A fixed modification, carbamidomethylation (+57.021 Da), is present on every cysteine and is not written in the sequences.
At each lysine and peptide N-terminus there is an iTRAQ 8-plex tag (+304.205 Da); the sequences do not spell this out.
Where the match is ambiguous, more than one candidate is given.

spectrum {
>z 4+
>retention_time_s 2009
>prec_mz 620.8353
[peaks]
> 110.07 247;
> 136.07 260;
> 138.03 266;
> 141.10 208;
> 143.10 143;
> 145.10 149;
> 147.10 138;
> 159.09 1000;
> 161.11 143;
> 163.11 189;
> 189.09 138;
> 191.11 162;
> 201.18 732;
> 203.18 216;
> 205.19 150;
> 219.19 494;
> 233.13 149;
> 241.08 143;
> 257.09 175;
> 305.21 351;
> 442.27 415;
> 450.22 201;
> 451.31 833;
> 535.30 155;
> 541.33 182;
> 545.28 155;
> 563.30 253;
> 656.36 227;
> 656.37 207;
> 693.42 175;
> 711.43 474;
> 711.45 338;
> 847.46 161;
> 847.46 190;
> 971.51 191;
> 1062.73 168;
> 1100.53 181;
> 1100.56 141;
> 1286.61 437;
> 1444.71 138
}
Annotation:
- immonium Y, 136.07
- b_1, 442.27
- y_1, 451.31
- b_2, 541.33
- b_3, 656.37
- y_3-H2O, 693.42
- y_3, 711.43
- b_6, 971.51
- b_7, 1100.56
- b_9, 1286.61
Assignment: HVDVSEEEGWIAIPYK
How sure: 0.99
Elemental formula: C100[13C]14H174N26[15N]2O33
Monoisotopic mass: 2479.3208 Da
Matched intensity: 31%
Taxon: Arachis hypogaea
Neutral mass: 2479.312 Da
Stretches of unproven order: V4-E6, E8-G9, W10-I13, P14-Y15

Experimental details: Derived from Arachis hypogaea. The sample: run type: fraction series; material: shell; extract: high-pH reversed-phase peptide fraction; itraq channels: mixed treatment conditions. Digest: trypsin. Instrument: TripleTOF 5600.